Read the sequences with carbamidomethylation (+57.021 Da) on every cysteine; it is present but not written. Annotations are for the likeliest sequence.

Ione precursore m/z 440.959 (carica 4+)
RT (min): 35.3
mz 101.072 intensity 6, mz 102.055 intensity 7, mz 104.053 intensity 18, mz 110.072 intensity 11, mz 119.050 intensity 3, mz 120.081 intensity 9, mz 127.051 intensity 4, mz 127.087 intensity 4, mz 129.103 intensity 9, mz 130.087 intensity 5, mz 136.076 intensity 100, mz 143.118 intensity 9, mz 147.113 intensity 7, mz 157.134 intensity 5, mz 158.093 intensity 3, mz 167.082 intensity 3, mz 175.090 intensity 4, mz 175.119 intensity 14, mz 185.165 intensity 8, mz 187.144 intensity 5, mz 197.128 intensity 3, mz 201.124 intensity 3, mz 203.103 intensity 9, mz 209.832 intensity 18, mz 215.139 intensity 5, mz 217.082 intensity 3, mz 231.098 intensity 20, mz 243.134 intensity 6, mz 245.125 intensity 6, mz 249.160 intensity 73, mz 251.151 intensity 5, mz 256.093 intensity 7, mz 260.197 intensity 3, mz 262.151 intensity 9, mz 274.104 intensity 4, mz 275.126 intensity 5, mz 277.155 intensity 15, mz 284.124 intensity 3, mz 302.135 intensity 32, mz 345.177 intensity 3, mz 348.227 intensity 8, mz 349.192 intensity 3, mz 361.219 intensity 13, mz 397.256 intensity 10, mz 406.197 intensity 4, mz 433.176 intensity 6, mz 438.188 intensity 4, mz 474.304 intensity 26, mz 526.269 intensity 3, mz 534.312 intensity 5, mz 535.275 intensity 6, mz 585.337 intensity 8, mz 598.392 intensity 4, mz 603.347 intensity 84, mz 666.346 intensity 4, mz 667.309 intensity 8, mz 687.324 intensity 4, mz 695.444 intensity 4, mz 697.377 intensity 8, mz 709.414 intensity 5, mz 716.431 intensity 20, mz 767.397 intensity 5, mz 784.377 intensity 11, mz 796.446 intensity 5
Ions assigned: imm(Y) 136.076 | b3 302.135 | b2 231.098 | imm(M) 104.053 | imm(H) 110.072 | y3 397.256 | y1-H2O 129.103 | a2 203.103 | y5 697.377 | imm(E) 102.055 | internal GSE-H2O 256.093 | y1 147.113 | imm(Q) 101.072 | y9++ 535.275 | b4 433.176 | y4 534.312 | y6 796.446 | y1-NH3 130.087 | internal YHH 438.188 | internal GSE 274.104 | y2 260.197 | y9-H2O++ 526.269 | y5++ 349.192 | b3-H2O 284.124
Proposed peptides:
1) TEAMQMGSEVYHHLK, 0.99
Elemental formula: C75H117N21O24S2 | Matched intensity: 40% | Backbone bonds with an ion: 10 of 14 | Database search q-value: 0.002 | Cleavage: one end was not made by the enzyme

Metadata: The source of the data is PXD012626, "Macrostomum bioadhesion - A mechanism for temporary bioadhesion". Species: Macrostomum lignano. enzyme=trypsin. The spectra come from Q Exactive, and fragmentation was by HCD.